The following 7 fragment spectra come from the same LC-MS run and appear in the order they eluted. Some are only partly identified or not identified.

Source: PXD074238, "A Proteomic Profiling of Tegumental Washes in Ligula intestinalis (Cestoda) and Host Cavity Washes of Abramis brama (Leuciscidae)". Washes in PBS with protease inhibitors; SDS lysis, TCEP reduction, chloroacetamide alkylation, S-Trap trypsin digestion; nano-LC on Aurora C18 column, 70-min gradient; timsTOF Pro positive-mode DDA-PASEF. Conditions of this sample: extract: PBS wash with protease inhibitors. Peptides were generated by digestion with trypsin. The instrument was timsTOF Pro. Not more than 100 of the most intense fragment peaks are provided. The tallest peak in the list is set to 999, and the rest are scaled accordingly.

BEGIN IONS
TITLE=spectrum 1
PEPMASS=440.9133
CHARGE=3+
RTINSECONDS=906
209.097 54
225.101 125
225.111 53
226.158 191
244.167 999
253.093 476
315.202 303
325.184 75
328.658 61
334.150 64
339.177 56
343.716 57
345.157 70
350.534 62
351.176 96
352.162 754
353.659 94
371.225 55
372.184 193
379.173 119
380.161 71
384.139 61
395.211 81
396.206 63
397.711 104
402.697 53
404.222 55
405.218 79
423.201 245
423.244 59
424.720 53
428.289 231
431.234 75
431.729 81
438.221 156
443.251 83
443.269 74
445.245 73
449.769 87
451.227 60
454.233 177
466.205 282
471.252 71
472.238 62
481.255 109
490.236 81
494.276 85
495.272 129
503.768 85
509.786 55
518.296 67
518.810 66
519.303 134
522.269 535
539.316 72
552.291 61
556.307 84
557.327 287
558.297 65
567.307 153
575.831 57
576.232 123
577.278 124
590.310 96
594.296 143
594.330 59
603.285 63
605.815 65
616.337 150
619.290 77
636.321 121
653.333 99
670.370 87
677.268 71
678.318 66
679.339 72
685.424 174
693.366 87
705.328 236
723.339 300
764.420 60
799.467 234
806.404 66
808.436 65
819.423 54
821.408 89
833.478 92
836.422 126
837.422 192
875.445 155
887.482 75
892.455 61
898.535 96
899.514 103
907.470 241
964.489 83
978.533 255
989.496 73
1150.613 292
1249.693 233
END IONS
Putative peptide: not identified

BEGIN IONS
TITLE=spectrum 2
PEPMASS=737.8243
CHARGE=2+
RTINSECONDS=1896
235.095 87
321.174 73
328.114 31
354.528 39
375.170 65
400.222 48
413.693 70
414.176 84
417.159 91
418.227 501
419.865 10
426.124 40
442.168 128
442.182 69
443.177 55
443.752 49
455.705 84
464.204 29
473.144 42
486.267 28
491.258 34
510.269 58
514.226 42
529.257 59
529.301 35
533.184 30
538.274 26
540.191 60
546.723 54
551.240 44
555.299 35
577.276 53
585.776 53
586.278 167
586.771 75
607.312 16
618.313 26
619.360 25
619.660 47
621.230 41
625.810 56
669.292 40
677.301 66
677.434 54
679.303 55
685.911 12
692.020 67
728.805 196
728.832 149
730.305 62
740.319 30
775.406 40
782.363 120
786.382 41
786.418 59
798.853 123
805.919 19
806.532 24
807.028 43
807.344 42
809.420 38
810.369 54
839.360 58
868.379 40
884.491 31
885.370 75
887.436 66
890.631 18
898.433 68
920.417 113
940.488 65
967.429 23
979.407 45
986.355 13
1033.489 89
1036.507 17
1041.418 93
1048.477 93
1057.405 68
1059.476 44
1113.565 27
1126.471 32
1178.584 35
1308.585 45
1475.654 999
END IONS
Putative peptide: (+27.99)-EFHLNESGDPSSK - 80%
Peak assignments:
| m/z | ion |
|---|---|
| 321.174 | y3 |
| 400.222 | y4-H2O |
| 414.176 | a3 |
| 418.227 | y4 |
| 442.168 | b3 |
| 585.776 | y11++ |
| 669.292 | b5 |
| 677.301 | y7 |
| 728.832 | precursor-H2O++ |
| 885.370 | b7 |
| 1033.489 | y10 |
| 1057.405 | b9 |

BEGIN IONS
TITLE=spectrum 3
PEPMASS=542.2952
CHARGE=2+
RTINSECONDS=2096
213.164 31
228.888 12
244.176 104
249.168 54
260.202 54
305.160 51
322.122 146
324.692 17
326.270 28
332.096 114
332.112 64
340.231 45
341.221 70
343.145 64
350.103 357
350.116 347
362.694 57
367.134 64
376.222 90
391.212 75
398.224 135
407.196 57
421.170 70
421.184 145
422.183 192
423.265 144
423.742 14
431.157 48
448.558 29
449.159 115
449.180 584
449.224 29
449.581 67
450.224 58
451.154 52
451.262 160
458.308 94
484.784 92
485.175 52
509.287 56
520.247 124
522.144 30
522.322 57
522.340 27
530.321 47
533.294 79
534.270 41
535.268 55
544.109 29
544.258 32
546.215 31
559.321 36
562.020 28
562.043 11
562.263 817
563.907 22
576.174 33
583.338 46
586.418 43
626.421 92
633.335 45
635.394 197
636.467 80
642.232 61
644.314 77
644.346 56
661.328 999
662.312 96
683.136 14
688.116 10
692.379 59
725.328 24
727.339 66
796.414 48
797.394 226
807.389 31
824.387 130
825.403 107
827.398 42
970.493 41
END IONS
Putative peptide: DD(-18.01)HVLVYLK - 75% / D(-18.01)DHVLVYLK - 5% / D(-18.01)DHVIVYLK - 5%
Peak assignments, assuming the first:
| m/z | ion |
|---|---|
| 260.202 | y2 |
| 332.096 | b3-H2O |
| 350.116 | b3 |
| 376.222 | internal LVY |
| 421.184 | a4 |
| 423.265 | y3 |
| 449.180 | b4 |
| 484.784 | y8++ |
| 522.322 | y4 |
| 533.294 | precursor-H2O++ |
| 534.270 | a5 |
| 544.258 | b5-H2O |
| 562.263 | b5 |
| 633.335 | a6 |
| 661.328 | b6 |
| 824.387 | b7 |

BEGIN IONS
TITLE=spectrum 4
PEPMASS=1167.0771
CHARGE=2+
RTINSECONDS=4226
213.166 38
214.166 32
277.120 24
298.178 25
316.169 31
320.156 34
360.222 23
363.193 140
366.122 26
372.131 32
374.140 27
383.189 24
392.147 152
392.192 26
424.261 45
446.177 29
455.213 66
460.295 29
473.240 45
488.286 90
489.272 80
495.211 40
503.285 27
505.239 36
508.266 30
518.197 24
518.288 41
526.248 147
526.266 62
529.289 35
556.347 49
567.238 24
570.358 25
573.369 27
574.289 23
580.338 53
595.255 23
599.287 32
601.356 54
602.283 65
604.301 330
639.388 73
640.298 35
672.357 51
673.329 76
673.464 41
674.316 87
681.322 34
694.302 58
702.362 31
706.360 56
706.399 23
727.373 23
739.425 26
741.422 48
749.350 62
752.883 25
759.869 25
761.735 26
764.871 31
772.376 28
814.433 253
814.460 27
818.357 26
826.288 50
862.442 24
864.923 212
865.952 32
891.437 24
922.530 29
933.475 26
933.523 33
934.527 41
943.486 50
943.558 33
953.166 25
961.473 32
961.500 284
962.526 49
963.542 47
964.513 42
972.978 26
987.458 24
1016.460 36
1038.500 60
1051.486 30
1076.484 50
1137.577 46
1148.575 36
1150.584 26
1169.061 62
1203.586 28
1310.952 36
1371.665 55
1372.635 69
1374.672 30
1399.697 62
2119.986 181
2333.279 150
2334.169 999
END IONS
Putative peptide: VLFEDPLFPAQDSSLFYSEK at M+1 - 99%
Intensity explained: 35%
Cleavages seen: 10 of 19
Peak assignments:
| m/z | ion |
|---|---|
| 316.169 | internal FPA |
| 360.222 | b3 |
| 363.193 | y3 |
| 392.147 | internal FED |
| 455.213 | internal EDPL |
| 473.240 | internal DPLF |
| 489.272 | b4 |
| 526.248 | y4 |
| 602.283 | y10++ |
| 604.301 | b5 |
| 673.329 | y5 |
| 759.869 | y13++ |
| 814.433 | b7 |
| 864.923 | y15++ |
| 943.486 | b8-H2O |
| 961.500 | b8 |
| 1051.486 | y18-H2O++ |
| 1371.665 | y12 |
| 2119.986 | y18 |

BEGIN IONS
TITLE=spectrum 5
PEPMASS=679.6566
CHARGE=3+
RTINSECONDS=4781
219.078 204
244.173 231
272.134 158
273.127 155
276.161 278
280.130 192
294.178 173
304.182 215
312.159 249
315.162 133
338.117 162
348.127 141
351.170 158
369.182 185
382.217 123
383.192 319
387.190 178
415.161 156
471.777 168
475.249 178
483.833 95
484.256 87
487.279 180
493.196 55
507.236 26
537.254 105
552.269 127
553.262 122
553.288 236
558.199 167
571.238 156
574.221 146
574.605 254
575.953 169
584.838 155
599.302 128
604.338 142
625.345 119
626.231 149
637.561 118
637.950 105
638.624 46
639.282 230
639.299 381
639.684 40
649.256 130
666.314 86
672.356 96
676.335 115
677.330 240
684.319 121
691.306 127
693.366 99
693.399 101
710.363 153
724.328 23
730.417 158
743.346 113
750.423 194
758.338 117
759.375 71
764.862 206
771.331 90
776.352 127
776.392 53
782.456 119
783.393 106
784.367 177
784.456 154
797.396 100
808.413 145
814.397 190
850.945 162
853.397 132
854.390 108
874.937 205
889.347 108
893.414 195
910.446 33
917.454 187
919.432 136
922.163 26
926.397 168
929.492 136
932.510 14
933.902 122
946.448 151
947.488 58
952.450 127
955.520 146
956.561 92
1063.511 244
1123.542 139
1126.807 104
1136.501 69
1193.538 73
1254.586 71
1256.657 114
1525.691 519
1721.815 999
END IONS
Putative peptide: VTDPVGDVMSFIHSFEEK - 90%
Intensity explained: 23%
Cleavages seen: 8 of 17
Peak assignments:
| m/z | ion |
|---|---|
| 387.190 | y3-H2O |
| 493.196 | internal SFEE |
| 552.269 | y4 |
| 553.262 | y9-H2O++ |
| 639.299 | y5 |
| 666.314 | b7-H2O |
| 677.330 | y11++ |
| 684.319 | b7 |
| 743.346 | b14++ |
| 758.338 | y6-H2O |
| 776.352 | y6 |
| 783.393 | b8 |
| 1123.542 | y9 |
| 1254.586 | y10 |
| 1525.691 | y13 |
| 1721.815 | y15 |

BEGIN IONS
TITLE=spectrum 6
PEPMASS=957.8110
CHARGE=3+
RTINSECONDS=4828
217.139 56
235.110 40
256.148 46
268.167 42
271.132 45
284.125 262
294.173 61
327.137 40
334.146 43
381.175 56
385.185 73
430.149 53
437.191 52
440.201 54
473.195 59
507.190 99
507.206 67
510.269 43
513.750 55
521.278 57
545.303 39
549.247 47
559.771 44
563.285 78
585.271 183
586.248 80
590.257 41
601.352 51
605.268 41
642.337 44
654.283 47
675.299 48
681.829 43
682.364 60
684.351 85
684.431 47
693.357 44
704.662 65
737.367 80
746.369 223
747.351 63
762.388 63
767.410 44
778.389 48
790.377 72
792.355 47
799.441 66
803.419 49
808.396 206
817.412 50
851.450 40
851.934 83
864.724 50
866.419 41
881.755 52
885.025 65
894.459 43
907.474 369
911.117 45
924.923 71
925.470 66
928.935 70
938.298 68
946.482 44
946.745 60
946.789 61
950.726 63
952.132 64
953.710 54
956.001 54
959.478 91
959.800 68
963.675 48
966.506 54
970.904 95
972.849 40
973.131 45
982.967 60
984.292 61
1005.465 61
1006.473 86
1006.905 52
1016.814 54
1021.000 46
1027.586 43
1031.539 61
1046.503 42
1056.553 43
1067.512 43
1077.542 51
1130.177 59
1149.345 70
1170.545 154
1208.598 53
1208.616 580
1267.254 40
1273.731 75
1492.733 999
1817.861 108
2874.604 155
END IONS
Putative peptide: EMYTLGITNFPIPGEPGFPLNAMYAK - 60%
Peak assignments:
| m/z | ion |
|---|---|
| 268.167 | internal IPG |
| 284.125 | internal PGE |
| 381.175 | internal PGEP |
| 507.190 | b4-H2O |
| 585.271 | internal PGEPGF |
| 737.367 | y14-H2O++ |
| 746.369 | y14++ |
| 790.377 | b7-H2O |
| 808.396 | b7 |
| 851.450 | y16++ |
| 907.474 | y8 |
| 952.132 | precursor-NH3+++ |
| 1005.465 | b9-H2O |
| 1006.473 | b9-NH3 |
| 1170.545 | b10 |
| 1208.616 | y11 |
| 1817.861 | b17 |

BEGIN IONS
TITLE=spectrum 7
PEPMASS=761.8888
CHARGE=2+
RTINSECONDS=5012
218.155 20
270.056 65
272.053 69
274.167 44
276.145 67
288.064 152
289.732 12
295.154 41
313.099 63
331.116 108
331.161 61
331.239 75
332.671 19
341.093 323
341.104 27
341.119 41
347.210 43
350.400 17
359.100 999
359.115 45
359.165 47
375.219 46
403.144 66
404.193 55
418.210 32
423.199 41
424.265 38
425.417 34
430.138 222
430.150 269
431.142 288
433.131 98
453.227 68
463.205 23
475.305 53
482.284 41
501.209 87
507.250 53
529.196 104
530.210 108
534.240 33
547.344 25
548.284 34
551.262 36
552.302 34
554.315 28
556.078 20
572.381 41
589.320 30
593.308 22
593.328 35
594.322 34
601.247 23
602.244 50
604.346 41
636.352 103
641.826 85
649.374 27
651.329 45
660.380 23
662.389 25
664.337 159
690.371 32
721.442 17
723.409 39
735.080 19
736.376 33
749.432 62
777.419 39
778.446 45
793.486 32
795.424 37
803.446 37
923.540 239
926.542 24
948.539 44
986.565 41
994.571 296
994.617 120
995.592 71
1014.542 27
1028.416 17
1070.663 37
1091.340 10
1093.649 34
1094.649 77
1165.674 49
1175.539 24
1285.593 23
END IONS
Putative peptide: C(+39.99)GSAAVAGFFQILAK - 70%
Peak assignments:
| m/z | ion |
|---|---|
| 270.056 | b3-H2O |
| 288.064 | b3 |
| 331.239 | y3 |
| 341.093 | b4-H2O |
| 359.100 | b4 |
| 430.138 | b5 |
| 572.381 | y5 |
| 923.540 | y8 |
| 994.571 | y9 |
| 1093.649 | y10 |
| 1175.539 | b12-NH3 |